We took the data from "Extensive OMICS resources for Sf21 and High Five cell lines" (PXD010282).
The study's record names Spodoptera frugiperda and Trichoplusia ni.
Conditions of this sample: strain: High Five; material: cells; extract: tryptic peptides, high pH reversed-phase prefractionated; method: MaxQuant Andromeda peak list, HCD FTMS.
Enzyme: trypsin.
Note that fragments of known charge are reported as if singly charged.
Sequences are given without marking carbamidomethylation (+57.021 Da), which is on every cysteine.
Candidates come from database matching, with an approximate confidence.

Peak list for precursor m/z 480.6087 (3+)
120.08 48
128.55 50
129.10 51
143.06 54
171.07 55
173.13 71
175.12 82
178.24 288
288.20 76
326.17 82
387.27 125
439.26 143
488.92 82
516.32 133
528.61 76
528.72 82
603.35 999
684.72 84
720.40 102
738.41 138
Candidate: LPLDPTTVSEVLR (99%)
Elemental formula: C64H110N16O21; Theoretical neutral mass: 1438.8031 Da; Mass error: +0.8 ppm; Share of listed intensity explained: 67%; Bond coverage: 7 of 12
Fragment ions:
175.12: y1
288.20: y2
326.17: int(PLD)
387.27: y3
439.26: b4
516.32: y4
603.35: y5
720.40: b7-H2O
738.41: b7